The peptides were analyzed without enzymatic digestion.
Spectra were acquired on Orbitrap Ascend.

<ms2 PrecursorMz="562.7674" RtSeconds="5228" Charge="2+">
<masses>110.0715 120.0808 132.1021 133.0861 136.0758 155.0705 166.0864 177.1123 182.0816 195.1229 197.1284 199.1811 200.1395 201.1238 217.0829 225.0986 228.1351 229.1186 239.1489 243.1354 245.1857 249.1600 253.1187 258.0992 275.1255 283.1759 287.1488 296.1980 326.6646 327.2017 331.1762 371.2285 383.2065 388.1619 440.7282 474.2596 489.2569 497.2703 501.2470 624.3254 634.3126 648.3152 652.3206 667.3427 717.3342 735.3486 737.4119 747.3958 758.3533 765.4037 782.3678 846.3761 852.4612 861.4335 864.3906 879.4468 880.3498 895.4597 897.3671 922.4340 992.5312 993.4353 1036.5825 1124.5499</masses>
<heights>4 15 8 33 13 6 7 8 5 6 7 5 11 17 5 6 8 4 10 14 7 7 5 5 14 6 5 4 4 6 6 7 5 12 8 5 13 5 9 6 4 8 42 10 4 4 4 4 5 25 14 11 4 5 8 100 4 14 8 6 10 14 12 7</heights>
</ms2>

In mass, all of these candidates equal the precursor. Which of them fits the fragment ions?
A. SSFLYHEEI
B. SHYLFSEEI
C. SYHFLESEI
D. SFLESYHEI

B, i.e. SHYLFSEEI. The b and y ions that match come to 4 for A, 8 for B, 5 for C and 3 for D.

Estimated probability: 99%
Ions assigned:
m/z 120.0808: F immonium
m/z 243.1354: y2-H2O
m/z 993.4353: b8
m/z 136.0758: Y immonium
m/z 388.1619: b3
m/z 846.3761: b7-H2O
m/z 501.2470: b4
m/z 864.3906: b7
m/z 648.3152: b5
m/z 132.1021: y1
m/z 225.0986: b2
m/z 717.3342: b6-H2O
m/z 110.0715: H immonium
m/z 735.3486: b6
Apparently also in the isolation window: HHTLYINLI [z=2] - y2 245.1857, b2 275.1255, b4 489.2569, b5 652.3206, b6 765.4037, b7 879.4468, b8 992.5312